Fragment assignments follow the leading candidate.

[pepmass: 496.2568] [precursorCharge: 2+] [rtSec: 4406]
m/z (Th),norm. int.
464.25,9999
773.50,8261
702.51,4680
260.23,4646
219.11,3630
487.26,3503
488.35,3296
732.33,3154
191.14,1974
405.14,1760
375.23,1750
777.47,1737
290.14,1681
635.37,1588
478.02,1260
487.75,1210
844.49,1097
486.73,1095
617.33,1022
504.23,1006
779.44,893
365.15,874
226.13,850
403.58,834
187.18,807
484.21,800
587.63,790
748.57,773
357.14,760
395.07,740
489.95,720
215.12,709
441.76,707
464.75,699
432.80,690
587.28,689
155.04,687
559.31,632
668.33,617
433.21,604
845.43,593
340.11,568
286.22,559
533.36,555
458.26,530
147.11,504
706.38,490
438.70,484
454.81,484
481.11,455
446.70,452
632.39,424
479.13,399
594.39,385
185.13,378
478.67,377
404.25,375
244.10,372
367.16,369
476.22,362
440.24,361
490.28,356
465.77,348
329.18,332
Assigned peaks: 147.11 y1, 260.23 y2, 375.23 y3, 488.35 y4, 702.51 y6, 773.50 y7, 844.49 y8, 219.11 b2, 290.14 b3, 405.14 b4, 504.23 b5, 617.33 b6, 732.33 b7, 845.43 b8, 357.14 y3-H2O, 191.14 a2, 476.22 a5, 487.26 precursor-H2O++
Top candidate: M[Oxidation]AADVLDLK [firm]
Backbone bonds with an ion: 8 of 8; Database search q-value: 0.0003; Neutral mass: 990.499 Da; Order not fixed by the main ion series: none

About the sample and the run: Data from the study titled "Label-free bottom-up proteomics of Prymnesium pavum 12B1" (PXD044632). This sample is of Prymnesium parvum origin. Conditions of this sample: strain: 12B1; material: lyophilized cell pellet; extract: tryptic peptides (urea/SDS lysate). The digestion used trypsin. Recorded with CID fragmentation (instrument: Orbitrap Fusion). Fragment tolerance: 0.5 m/z.